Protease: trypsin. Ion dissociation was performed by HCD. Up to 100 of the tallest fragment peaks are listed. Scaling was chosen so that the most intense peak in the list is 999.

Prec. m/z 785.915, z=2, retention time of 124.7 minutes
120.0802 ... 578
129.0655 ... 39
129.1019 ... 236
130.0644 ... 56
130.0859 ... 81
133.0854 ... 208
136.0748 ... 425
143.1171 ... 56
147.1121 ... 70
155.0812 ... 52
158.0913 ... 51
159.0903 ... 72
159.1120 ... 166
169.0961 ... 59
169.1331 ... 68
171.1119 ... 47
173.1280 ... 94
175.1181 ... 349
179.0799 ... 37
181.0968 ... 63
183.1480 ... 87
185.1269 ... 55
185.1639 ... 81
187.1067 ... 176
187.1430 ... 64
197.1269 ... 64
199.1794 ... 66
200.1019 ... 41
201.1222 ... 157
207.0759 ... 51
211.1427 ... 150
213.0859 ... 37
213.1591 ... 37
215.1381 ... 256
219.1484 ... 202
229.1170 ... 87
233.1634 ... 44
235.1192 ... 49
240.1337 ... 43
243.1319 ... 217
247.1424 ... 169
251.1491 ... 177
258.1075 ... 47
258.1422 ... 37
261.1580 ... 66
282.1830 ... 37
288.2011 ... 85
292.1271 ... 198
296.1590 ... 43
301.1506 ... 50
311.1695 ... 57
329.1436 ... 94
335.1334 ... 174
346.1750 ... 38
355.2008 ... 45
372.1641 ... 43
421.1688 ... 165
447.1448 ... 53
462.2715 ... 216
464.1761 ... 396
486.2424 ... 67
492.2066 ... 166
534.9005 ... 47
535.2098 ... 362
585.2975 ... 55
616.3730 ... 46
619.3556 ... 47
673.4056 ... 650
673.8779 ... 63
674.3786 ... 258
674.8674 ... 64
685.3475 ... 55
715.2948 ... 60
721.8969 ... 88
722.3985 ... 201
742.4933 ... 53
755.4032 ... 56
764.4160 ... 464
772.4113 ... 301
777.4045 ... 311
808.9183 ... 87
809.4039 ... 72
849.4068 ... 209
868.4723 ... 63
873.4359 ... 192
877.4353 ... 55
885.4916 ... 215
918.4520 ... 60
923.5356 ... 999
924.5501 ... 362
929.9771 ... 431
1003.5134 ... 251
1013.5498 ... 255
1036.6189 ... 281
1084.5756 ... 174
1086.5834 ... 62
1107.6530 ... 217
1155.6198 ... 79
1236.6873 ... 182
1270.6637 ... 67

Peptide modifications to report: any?
Yep: carbamylation on the N-terminus.

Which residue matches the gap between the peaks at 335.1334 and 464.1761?
The gap equals 129.0427 and corresponds to glutamate (E), which has a residue mass of 129.0426.

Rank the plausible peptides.
(+43.01)-YQEALHLGSQLLR
Chance of being right: 99%
Other candidates: none close

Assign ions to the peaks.
m/z 136.0748: imm. Y
m/z 158.0913: y(1)-NH3
m/z 175.1181: y(1)
m/z 179.0799: a(1)
m/z 207.0759: b(1)
m/z 240.1337: internal LGS-H2O
m/z 258.1422: internal LGS
m/z 288.2011: y(2)
m/z 329.1436: internal QEA
m/z 335.1334: b(2)
m/z 447.1448: b(3)-NH3
m/z 462.2715: y(8)²⁺
m/z 464.1761: b(3)
m/z 535.2098: b(4)
m/z 616.3730: y(5)
m/z 673.8779: y(12)-H2O²⁺
m/z 777.4045: prec-NH3²⁺
m/z 923.5356: y(8)
m/z 1036.6189: y(9)
m/z 1107.6530: y(10)
m/z 1236.6873: y(11)

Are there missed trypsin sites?
It has none.

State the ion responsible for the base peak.
Peak m/z 923.5356 -> y(8): the last 8 residues (HLGSQLLR), charge 1+.